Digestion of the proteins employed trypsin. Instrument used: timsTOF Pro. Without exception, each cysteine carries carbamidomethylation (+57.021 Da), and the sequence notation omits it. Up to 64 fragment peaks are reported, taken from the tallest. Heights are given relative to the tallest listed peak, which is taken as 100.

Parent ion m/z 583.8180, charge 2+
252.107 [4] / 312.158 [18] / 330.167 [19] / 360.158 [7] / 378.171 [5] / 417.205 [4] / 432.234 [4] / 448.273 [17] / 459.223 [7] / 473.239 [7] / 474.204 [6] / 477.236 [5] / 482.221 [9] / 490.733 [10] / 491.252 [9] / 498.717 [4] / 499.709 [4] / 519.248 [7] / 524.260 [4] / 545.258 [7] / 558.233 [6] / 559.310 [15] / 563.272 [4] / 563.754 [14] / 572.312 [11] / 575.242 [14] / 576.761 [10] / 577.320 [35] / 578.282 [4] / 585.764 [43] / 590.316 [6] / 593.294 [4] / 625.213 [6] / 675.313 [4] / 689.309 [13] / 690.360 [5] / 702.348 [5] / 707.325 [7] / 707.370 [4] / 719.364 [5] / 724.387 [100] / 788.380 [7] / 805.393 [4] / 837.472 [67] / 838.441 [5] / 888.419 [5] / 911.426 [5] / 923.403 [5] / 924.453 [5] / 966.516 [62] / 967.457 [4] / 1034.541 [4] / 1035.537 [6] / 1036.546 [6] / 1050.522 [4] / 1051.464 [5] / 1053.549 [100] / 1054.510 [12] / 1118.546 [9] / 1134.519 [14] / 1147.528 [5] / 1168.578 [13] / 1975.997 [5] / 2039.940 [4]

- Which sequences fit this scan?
  ISELFETVTK
Reliability: firm, 99%

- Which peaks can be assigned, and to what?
  448.27 y4, 577.32 y5, 724.39 y6, 837.47 y7, 966.52 y8, 1053.55 y9, 330.17 b3, 590.32 b5, 719.36 b6, 559.31 y5-18, 707.37 y6-17, 1035.54 y9-18, 312.16 b3-18, 572.31 b5-18, 477.24 internal SELF, 491.25 internal LFET, 519.25 internal ELFE, 1036.55 y9-18+i